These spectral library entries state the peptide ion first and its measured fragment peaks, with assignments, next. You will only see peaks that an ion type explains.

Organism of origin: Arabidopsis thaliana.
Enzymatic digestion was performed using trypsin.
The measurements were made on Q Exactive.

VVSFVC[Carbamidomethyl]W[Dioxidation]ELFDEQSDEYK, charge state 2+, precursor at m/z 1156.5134
310.1761 [3] = y2; 334.1758 [7] = VSF internal; 405.2522 [5] = a4; 433.2494 [8] = b4; 439.2222 [2] = y3
478.1782 [2] = VC[Carbamidomethyl]W[Dioxidation] internal; 508.1488 [7] = C[Carbamidomethyl]W[Dioxidation]E internal; 532.3154 [2] = b5; 607.2243 [2] = VC[Carbamidomethyl]W[Dioxidation]E internal; 621.2390 [3] = C[Carbamidomethyl]W[Dioxidation]EL internal
641.2823 [8] = y5; 769.3409 [8] = y6; 890.8546 [1] = y13++; 898.3845 [15] = y7; 995.3973 [2] = y8-H2O
1013.4101 [26] = y8; 1039.4607 [2] = b8; 1160.4771 [41] = y9; 1273.5667 [28] = y10; 1384.5931 [4] = y11-H2O
1402.6082 [18] = y11; 1603.6584 [18] = y12-NH3; 1620.6776 [21] = y12; 1762.7052 [15] = y13-H2O; 1780.7089 [100] = y13
1879.7769 [42] = y14; 2026.8522 [11] = y15; 2113.8906 [19] = y16
Conf.: 90%

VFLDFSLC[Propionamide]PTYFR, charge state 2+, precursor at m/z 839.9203
475.2555 [8] = b4; 666.3284 [12] = y5-NH3; 683.3568 [56] = y5; 857.3971 [68] = y6; 970.4922 [40] = y7
1057.5170 [97] = y8; 1204.5870 [81] = y9; 1319.6094 [100] = y10; 1432.6909 [87] = y11
Conf.: 90%

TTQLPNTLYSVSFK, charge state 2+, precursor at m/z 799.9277
331.1656 [7] = b3; 381.2141 [4] = y3; 426.2325 [4] = b4-H2O; 444.2527 [4] = b4; 480.2833 [2] = y4
567.3141 [7] = y5; 569.2990 [2] = y10-H2O++; 578.3152 [5] = y10++; 589.3035 [2] = PNTLY internal; 676.3328 [1] = PNTLYS internal
712.3624 [1] = y6-H2O; 730.3772 [8] = y6; 843.4558 [4] = y7; 944.5148 [4] = y8; 1058.5605 [6] = y9
1137.5876 [7] = y10-H2O; 1155.6097 [100] = y10; 1268.6967 [11] = y11
Conf.: 99%

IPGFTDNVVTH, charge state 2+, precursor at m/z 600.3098
518.2300 [13] = PGFTD internal; 534.7618 [13] = y10-H2O++; 543.7676 [100] = y10++; 569.3093 [10] = y5; 684.3340 [10] = y6
785.3864 [22] = y7; 844.4202 [9] = b8; 932.4582 [21] = y8; 989.4692 [51] = y9; 1086.5331 [15] = y10
Conf.: 99%

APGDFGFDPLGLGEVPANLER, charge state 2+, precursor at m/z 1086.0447
488.2186 [3] = b5; 621.2693 [2] = PGDFGF internal; 682.3625 [2] = y6-NH3; 692.3046 [2] = b7; 699.3850 [20] = y6
789.3226 [1] = b8-H2O; 798.4503 [7] = y7; 807.3351 [15] = b8; 927.4912 [2] = y8; 984.5166 [18] = y9
1017.4849 [3] = b10; 1050.5284 [5] = y20++; 1077.0419 [3] = parent-H2O++; 1097.6014 [6] = y10; 1154.6224 [23] = y11
1267.7046 [3] = y12; 1346.7449 [6] = y13-H2O; 1364.7576 [100] = y13; 1472.7126 [6] = b15; 1479.7885 [24] = y14
1626.8479 [8] = y15; 1683.8851 [16] = y16; 1830.9602 [9] = y17; 2002.9948 [8] = y19
Conf.: 99%